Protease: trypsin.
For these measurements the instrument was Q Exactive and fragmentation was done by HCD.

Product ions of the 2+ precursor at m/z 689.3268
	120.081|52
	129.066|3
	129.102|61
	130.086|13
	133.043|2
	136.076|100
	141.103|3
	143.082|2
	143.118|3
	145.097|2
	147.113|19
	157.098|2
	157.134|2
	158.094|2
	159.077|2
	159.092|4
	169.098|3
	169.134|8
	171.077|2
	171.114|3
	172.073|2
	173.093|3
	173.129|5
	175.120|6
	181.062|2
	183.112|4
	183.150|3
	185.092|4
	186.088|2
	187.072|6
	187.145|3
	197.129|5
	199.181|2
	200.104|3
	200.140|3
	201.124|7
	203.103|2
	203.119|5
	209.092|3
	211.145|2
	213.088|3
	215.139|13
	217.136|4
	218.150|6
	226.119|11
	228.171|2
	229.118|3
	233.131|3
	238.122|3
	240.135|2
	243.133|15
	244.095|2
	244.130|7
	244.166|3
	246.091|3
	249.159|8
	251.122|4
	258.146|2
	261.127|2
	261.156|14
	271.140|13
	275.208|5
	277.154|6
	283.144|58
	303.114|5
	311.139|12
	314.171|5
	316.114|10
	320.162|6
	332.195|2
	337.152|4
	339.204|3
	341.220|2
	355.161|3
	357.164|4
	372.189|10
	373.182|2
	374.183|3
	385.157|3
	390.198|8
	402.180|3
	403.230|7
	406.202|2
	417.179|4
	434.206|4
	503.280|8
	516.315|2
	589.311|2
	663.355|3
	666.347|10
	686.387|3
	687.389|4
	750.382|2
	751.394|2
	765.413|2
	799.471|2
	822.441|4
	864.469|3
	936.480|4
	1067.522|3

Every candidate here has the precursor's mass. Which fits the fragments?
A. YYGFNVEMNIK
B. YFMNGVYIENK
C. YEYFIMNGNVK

The answer is B. Matching b and y ions: 1 for A, 10 for B and 1 for C.

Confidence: 0.99
Peak identities: y(1) = 147.113, y(2) = 261.156, y(3) = 390.198, y(4) = 503.280, y(5) = 666.347, y(6) = 765.413, y(7) = 822.441, y(8) = 936.480, y(9) = 1067.522, b(2) = 311.139, y(1)-H2O = 129.102, y(1)-NH3 = 130.086, y(2)-NH3 = 244.130, y(3)-H2O = 372.189, a(2) = 283.144, internal GV = 157.098, internal NG = 172.073, internal IE-CO = 215.139, internal IE = 243.133, internal EN = 244.095, internal MN = 246.091, internal YI-CO = 249.159, internal NGV = 271.140, internal YI = 277.154, internal MNG = 303.114, internal GVY = 320.162, internal MNGV = 402.180, internal NGVY = 434.206, imm F = 120.081, imm Y = 136.076